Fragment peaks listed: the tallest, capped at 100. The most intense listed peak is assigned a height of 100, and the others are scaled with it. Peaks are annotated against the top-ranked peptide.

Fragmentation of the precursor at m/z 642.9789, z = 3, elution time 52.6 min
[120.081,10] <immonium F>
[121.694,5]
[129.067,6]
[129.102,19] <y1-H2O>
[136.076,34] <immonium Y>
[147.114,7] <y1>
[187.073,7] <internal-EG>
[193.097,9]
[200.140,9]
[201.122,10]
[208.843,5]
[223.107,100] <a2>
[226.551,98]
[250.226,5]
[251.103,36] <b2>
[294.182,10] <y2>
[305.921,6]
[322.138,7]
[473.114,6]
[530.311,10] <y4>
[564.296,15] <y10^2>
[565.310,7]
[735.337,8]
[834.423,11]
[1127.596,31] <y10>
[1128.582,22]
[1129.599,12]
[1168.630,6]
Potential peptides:
#1 SYVEGYTPSQADVHVFK: probable, 90%
PTMs: none; Molecular formula: C88H127N21O28; Intensity explained: 54%; Bonds covered: 5 of 16; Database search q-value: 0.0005; Neutral mass: 1925.915 Da

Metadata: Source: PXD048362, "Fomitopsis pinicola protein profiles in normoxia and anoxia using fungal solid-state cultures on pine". The analysed material came from Fomitopsis pinicola. Protein cleavage by trypsin. Measured on Orbitrap Exploris 480.